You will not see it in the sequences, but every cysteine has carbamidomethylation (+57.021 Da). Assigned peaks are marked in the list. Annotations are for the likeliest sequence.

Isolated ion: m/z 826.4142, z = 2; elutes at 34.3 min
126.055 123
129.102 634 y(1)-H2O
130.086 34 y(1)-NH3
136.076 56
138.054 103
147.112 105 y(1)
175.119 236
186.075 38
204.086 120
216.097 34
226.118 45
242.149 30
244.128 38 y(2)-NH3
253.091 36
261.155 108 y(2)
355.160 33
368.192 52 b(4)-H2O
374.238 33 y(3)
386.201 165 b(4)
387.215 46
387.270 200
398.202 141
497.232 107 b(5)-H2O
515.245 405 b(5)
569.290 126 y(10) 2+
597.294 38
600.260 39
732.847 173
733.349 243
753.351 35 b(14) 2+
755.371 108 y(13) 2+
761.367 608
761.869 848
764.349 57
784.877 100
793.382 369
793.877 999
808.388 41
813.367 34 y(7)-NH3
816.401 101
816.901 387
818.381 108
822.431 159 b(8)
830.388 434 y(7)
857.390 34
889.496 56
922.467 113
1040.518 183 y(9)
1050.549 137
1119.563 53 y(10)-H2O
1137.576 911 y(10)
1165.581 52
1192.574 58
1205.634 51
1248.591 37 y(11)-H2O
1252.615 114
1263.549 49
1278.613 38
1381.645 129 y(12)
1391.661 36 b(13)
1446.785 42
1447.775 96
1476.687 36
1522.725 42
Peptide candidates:
1. AAKDEPPLPEDDINK: 0.99
Modified residues: none | Error: +2.3 ppm | Explained intensity: 38% | Bonds covered: 9 of 14 | Organism: Nasonia vitripennis | Measured neutral mass: 1650.814 Da
Likely interfering peptide: KGPDSDKEGFSDLVR (2+), giving y(1) 175.12, y(3) 387.27, b(4) 398.20, b(6) 600.26, b(8) 857.39, y(9) 1050.55, y(10) 1165.58, y(11) 1252.62, b(12) 1263.55

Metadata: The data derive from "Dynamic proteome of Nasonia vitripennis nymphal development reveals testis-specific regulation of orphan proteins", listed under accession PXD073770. In terms of species, the sample is from Nasonia vitripennis. Protease for the digest: trypsin. The instrument in this experiment was Q Exactive HF.